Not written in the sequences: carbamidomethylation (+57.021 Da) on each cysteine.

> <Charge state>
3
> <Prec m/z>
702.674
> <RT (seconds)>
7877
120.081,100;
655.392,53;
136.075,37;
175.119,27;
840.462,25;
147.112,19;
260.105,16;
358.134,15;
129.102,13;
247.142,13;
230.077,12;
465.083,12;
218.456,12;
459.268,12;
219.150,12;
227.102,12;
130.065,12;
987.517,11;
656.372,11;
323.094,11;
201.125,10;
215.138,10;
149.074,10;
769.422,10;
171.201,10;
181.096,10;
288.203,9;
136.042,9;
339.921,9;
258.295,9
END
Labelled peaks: 175.119: y_1, 459.268: y_4, 655.392: y_6, 840.462: y_8, 230.077: b_2, 358.134: b_3, 227.102: int EP, 120.081: imm(F)
Peptide matches:
1) NDQLQEPM(ox)FFGQPVNVAR | 90%
Modified residues: oxidation on M8 | Molecular formula: C92H140N26O29S | Theoretical neutral mass: 2105.0000 Da | Bonds covered: 6 of 17 | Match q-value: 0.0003 | Precursor neutral mass: 2105.000 Da | Residues the ladder does not order: N1-D2, L4-F10, G11-Q12, P13-V14, N15-A17

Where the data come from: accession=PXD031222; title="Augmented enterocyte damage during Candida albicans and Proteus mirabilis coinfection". Organisms in this study: Candida albicans and Proteus mirabilis HI4320. The sample: strain: HI4320; medium: KBM cell culture medium; treatment: none (unconditioned medium); time: 5 h. The protease here was trypsin. Acquired on Q Exactive HF.